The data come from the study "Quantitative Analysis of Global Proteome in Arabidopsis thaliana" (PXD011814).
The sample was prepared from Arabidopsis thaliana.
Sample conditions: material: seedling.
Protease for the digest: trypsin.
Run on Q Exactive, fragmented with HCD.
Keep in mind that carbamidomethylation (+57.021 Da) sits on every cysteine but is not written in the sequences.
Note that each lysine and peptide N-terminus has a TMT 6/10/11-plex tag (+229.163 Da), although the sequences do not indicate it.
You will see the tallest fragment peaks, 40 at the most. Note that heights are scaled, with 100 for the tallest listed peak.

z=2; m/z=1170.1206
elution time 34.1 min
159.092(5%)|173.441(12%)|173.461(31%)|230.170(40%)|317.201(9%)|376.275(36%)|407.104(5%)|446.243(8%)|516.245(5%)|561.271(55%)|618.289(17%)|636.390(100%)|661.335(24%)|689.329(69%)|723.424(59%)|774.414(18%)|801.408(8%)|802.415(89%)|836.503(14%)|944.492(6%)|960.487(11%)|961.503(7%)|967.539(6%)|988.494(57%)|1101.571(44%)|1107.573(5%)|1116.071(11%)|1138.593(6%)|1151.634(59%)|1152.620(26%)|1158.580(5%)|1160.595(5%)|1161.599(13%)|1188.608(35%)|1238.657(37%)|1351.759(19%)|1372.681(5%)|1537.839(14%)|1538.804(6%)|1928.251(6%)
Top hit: SEDGAIWLSPSMLSPYK
Confidence: 0.99
Precursor mass error: -0.8 ppm; Backbone bonds with an ion: 14 of 16; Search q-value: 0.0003
Peak assignments: y1 at 376.275, y3 at 636.390, y4 at 723.424, y5 at 836.503, y6 at 967.539, y8 at 1151.634, y9 at 1238.657, y10 at 1351.759, y11 at 1537.839, b1 at 317.201, b2 at 446.243, b3 at 561.271, b4 at 618.289, b5 at 689.329, b6 at 802.415, b7 at 988.494, b8 at 1101.571, b9 at 1188.608, b11 at 1372.681, a5 at 661.335, a6 at 774.414, parent-NH3++ at 1161.599, int PSMLS at 516.245, immonium W at 159.092, tag ion at 230.170